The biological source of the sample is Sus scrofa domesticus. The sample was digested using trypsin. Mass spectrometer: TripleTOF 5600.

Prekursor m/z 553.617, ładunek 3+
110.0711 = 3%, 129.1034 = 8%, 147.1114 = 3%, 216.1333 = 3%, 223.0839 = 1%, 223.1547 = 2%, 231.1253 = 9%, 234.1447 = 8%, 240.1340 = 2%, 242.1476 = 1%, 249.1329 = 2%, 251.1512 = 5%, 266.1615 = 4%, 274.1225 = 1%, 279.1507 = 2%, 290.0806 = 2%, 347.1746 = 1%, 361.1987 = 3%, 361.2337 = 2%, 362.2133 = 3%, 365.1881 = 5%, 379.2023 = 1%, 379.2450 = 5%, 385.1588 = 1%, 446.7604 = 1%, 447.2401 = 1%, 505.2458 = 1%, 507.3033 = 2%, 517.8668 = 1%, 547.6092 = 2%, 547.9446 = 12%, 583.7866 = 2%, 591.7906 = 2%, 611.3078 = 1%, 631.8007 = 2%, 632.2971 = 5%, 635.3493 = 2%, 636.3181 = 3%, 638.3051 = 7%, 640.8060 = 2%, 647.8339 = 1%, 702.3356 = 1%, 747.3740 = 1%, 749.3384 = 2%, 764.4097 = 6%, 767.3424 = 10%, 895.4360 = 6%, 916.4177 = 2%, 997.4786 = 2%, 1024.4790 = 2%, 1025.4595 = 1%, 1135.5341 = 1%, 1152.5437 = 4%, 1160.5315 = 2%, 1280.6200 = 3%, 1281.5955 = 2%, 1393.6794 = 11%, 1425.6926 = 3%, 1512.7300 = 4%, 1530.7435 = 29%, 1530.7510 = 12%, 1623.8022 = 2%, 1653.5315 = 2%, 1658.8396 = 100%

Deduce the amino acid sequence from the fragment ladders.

Precursor (3+) at m/z 553.617: neutral mass 1657.829 Da.

We read the y series from the C-terminus, starting from water plus a proton (19.018):
y1 147.1114: +128.0936 = K
y2 234.1447: +87.0333 = S
y3 365.1881: +131.0434 = M
y5 638.3051: +273.1170 = possibly C(+57.02) + L/I, or S + W
y6 767.3424: +129.0373 = E
y7 895.4360: +128.0936 = K
y8 1024.4790: +129.0430 = E
y9 1152.5437: +128.0647 = Q
y11 1393.6794: +241.1357 = possibly L/I + Q
y12 1530.7435: +137.0641 = H
The gap from the last y ion to the whole peptide (MH+) is 128.09, which corresponds to K

Reading from the N-terminal end, the b series starts at a proton (1.007):
b2 266.1615: +265.1542 = possibly H + K
b3 379.2450: +113.0835 = L/I
b4 507.3033: +128.0583 = Q
b6 764.4097: +257.1064 = possibly A + W, or E + Q
b ion 1425.6926: +661.2829 = an open gap
b ion 1512.7300: +87.0374 = S
How far from the last b ion to MH+ minus water? 128.10 = K

Reading, N- to C-terminus: KHLQQEKE[273.1170 Da]MSK (unresolved stretches are given as masses). Each L may be isoleucine.

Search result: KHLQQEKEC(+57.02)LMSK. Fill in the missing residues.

The gap of 273.1170 is C(+57.02)L, calculated 273.115.
The whole peptide comes to 1657.828 Da, against 1657.829 measured.

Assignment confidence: 99%
Marked peaks:
immonium H 110.0711
y(1)-H2O 129.1034
y(1) 147.1114
y(2)-H2O 216.1333
int(HL-CO) 223.1547
y(4)-NH3^2 231.1253
y(2) 234.1447
b(2)-NH3 249.1329
int(HL) 251.1512
b(2) 266.1615
int(C(+57.02)L) 274.1225
int(EC(+57.02)) 290.0806
y(3)-H2O 347.1746
b(3)-H2O 361.2337
b(3)-NH3 362.2133
y(3) 365.1881
b(3) 379.2450
b(7)^2 446.7604
b(4) 507.3033
prec-H2O^3 547.6092
prec-NH3^3 547.9446
y(10)-H2O^2 631.8007
y(10)-NH3^2 632.2971
y(5) 638.3051
y(10)^2 640.8060
b(10)^2 647.8339
b(6)-NH3 747.3740
y(6)-H2O 749.3384
b(6) 764.4097
y(6) 767.3424
y(7) 895.4360
y(8) 1024.4790
y(9) 1152.5437
y(11) 1393.6794
b(11) 1425.6926
b(12) 1512.7300
y(12) 1530.7435
prec 1658.8396